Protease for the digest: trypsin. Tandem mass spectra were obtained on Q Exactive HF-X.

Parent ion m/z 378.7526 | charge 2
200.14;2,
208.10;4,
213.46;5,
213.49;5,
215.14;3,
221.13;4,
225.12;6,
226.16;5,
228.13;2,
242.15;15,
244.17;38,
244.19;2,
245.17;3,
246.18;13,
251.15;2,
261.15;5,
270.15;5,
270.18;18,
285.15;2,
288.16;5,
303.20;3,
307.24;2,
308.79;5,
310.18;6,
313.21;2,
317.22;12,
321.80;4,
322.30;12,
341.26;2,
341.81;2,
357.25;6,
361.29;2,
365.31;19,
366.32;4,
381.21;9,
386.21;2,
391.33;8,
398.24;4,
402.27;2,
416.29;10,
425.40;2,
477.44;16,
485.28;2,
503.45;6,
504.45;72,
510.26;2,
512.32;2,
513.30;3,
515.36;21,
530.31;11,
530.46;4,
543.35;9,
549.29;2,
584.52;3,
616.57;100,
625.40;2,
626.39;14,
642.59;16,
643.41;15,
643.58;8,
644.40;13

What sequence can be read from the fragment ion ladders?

Precursor neutral mass is 755.491 Da (m/z 378.7526, charge state 2+).

From the C-terminus, the y series, with water plus one proton (19.018) as its origin:
y2 246.18: +227.16 = a gap, perhaps K + V
y3 317.22: +71.04 = A
y4 416.29: +99.07 = V
y5 515.36: +99.07 = V
y6 643.41: +128.05 = Q
Taking the last y ion from MH+ leaves 113.09 = L/I

Together the steps give LQVVA[227.16 Da], with each open stretch written as its mass. Leu and Ile weigh the same, so both are written L.

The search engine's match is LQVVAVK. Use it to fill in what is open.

- VK: calculated 227.163, observed 227.16
The peptide's calculated mass is 755.491 Da.

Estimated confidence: 0.98
Annotated peaks:
225.12  b2-NH3
242.15  b2
246.18  y2
317.22  y3
416.29  y4
515.36  y5
626.39  y6-NH3
643.41  y6